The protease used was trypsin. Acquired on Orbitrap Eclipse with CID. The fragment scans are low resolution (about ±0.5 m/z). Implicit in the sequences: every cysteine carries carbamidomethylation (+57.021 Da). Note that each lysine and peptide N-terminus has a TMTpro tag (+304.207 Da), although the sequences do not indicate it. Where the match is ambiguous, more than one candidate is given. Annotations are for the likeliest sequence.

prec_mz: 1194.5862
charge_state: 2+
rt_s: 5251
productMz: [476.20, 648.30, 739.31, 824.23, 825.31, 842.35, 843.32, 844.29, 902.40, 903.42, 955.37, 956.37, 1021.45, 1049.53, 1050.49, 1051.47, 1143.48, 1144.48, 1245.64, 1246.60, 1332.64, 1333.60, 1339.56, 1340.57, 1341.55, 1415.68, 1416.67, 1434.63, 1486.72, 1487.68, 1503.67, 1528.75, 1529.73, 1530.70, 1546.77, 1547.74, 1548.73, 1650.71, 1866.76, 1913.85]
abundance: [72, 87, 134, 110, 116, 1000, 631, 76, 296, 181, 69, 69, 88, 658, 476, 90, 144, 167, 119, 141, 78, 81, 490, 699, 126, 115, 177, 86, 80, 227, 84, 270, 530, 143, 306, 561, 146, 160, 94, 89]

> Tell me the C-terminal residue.
Arginine, written R.

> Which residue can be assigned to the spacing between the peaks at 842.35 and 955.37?
The observed gap, 113.02, agrees with the residue mass of leucine or isoleucine (L/I), 113.08.

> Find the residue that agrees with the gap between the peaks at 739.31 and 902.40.
They sit 163.09 apart, and that matches tyrosine (Y) (residue mass 163.06).

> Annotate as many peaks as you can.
[(476.20, "y4"), (648.30, "y6"), (842.35, "y8"), (955.37, "y9"), (1143.48, "y11"), (1339.56, "y13"), (1486.72, "y14"), (739.31, "b4"), (902.40, "b5"), (1049.53, "b6"), (1245.64, "b8"), (1332.64, "b9"), (1546.77, "b11"), (824.23, "y8-H2O"), (1415.68, "b10-H2O"), (1416.67, "b10-NH3"), (1528.75, "b11-H2O"), (1021.45, "a6"), (825.31, "y8-NH3 or y15++"), (843.32, "y8 isotope"), (903.42, "b5 isotope"), (1050.49, "b6 isotope"), (1333.60, "b9 isotope")]

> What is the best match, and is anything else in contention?
AFSEYFPVSTLPPGDEDGR
ID confidence: 0.99

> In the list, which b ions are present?
b4, b5, b6, b8, b9 and b11.